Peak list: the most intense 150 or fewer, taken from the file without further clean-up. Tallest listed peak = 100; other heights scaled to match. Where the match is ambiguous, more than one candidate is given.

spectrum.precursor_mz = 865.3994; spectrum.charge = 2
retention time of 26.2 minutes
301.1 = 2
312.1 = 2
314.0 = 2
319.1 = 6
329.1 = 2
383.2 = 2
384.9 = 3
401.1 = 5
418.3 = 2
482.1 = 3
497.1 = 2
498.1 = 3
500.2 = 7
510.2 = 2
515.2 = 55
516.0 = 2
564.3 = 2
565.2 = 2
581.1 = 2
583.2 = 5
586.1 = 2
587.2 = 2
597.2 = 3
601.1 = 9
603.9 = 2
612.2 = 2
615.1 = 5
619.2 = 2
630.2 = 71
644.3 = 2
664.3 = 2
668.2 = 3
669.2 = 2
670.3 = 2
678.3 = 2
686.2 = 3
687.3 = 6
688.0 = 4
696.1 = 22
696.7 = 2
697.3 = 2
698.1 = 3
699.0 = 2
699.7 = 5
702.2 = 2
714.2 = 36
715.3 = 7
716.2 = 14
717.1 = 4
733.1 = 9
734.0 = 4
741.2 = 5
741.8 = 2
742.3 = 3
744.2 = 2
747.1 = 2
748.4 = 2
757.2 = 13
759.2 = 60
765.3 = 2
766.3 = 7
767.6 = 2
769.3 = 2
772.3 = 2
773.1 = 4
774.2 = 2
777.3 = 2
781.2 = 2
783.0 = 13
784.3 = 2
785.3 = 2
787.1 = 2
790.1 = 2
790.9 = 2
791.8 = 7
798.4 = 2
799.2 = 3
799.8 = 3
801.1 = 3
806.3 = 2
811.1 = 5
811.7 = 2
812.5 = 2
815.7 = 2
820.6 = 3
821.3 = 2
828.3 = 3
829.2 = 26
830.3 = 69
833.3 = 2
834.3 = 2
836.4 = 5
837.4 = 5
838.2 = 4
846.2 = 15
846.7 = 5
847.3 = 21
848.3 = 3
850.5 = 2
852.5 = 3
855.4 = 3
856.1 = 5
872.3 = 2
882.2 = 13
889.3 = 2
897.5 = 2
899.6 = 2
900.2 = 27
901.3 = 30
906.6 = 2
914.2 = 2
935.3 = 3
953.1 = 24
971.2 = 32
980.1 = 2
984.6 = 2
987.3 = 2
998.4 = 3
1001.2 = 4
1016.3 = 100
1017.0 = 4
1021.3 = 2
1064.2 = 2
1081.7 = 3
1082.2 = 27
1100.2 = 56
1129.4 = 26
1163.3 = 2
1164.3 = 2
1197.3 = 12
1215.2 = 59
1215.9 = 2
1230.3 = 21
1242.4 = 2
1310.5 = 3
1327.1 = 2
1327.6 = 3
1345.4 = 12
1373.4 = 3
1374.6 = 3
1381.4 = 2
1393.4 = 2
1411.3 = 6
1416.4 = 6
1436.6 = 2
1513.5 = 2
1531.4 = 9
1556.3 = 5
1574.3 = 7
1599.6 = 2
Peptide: VVDADTIDAAEDPVYH (99%)
Elemental formula: C75H112N18O29; Mass error: -0.0 ppm; Bond coverage: 12 of 15; Protein's organism: Halobacterium salinarum; Neutral mass: 1728.784 Da; Cleavage: one end was not made by the enzyme; Order taken from the database: P13-V14, Y15-H16
What each peak is:
314.0 → b3
319.1 → y2
384.9 → b4
482.1 → b5-H2O
500.2 → b5
515.2 → y4
516.0 → y4 isotope
583.2 → b6-H2O
601.1 → b6
612.2 → y5-H2O
630.2 → y5
686.2 → a7
696.1 → b7-H2O
714.2 → b7
715.3 → b7 isotope
741.2 → y6-H2O
757.2 → y14-H2O++
759.2 → y6
829.2 → b8
830.3 → y7
882.2 → b9-H2O
900.2 → b9
901.3 → y8
953.1 → b10-H2O
971.2 → b10
1016.3 → y9
1082.2 → b11-H2O
1100.2 → b11
1129.4 → y10
1197.3 → b12-H2O
1215.2 → b12
1230.3 → y11
1345.4 → y12
1393.4 → b14-H2O
1416.4 → y13
1513.5 → y14-H2O
1531.4 → y14

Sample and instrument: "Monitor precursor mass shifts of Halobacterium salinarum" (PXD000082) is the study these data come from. Species in the dataset: Halobacterium salinarum and Homo sapiens. Sample details: strain: NRC-1; material: gas vesicle-depleted cell lysate; medium: complex Halobacterium medium with trace metals (CM+). Proteins were cut into peptides with trypsin. Instrument: LTQ Orbitrap, CID. Fragment tolerance: 0.5 m/z.